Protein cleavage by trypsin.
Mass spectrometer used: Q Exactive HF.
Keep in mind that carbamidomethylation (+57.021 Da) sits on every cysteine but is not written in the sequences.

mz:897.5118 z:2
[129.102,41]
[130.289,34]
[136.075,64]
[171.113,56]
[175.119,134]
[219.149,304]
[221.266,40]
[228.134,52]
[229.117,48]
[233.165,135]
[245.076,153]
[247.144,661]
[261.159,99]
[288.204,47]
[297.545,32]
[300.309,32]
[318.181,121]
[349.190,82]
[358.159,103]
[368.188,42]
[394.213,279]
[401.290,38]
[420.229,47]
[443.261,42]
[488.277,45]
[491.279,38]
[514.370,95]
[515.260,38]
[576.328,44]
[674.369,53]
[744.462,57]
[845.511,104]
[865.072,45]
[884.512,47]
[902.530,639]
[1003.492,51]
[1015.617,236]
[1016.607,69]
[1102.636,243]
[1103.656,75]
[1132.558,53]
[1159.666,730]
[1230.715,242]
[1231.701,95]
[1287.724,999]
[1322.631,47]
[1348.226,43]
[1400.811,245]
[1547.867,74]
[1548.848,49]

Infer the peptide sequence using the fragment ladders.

The precursor m/z of 897.5118 at charge 2+ translates to a neutral mass of 1793.009 Da.

y ions, from the C-terminus, starting at water plus a proton (19.018):
y1 175.119: +156.101 = R
y2 288.204: +113.085 = L/I
y3 401.290: +113.086 = L/I
y4 514.370: +113.080 = L/I
y6 744.462: +230.092 = a gap that fits E + T, or M + V (order open)
y7 845.511: +101.049 = T
y8 902.530: +57.019 = G
y9 1015.617: +113.087 = L/I
y10 1102.636: +87.019 = S
y11 1159.666: +57.030 = G
y12 1230.715: +71.049 = A
y13 1287.724: +57.009 = G
y14 1400.811: +113.087 = L/I
y15 1547.867: +147.056 = F
MH+ - last y ion: 246.15 = a gap that fits F + V (order open)

The b ladder begins at 1.007 (a proton) and is read from the N-terminus:
b2 247.144: +246.137 = a gap that fits F + V (order open)
b3 394.213: +147.069 = F

What the steps support is <gap 246.137>FLGAGSLGT<gap 230.092>LLLR; they leave the rest open. Mass does not tell L from I, so L stands for either.

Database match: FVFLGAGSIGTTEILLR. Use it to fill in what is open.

FV accounts for the 246.137 gap (calc. 246.137).
TE accounts for the 230.092 gap (calc. 230.090).
Total: 1793.009 Da calculated, 1793.009 Da from the precursor.

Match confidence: 99%
Fragment matches:
- 175.119: y1
- 288.204: y2
- 401.290: y3
- 514.370: y4
- 744.462: y6
- 845.511: y7
- 902.530: y8
- 1015.617: y9
- 1102.636: y10
- 1159.666: y11
- 1230.715: y12
- 1287.724: y13
- 1400.811: y14
- 1547.867: y15
- 247.144: b2
- 394.213: b3
- 884.512: y8-H2O
- 443.261: y8-NH3²⁺
- 674.369: b7-H2O
- 219.149: a2
- 171.113: internal LG
- 233.165: internal FL-CO
- 261.159: internal FL
- 318.181: internal FLG